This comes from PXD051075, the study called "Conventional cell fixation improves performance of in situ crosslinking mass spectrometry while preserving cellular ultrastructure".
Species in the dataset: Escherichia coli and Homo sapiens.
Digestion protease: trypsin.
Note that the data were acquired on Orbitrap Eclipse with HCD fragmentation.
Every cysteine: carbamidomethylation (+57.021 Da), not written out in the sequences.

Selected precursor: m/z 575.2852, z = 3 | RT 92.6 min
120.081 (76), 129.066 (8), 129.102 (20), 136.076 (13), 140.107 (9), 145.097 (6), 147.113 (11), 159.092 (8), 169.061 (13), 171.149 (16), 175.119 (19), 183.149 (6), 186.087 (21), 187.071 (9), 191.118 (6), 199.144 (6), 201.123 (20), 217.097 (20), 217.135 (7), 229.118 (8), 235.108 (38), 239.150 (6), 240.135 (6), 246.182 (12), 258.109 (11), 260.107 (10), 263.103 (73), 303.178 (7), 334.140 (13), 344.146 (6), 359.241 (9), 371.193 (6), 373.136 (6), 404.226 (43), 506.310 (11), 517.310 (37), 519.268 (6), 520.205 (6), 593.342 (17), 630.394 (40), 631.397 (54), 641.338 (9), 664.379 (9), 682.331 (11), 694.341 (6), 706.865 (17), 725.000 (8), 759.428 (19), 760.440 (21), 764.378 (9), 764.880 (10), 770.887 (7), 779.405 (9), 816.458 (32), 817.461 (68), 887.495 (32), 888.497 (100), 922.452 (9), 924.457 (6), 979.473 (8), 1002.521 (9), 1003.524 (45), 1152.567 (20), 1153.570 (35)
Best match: QMQK(prop)PFEDASFALR
Reliability: 40%
Fragment assignments: y1 = 175.119, y3 = 359.241, y4 = 506.310, y5 = 593.342, y6 = 664.379, y7 = 779.405, y10 = 1152.567, b2 = 260.107, imm(F) = 120.081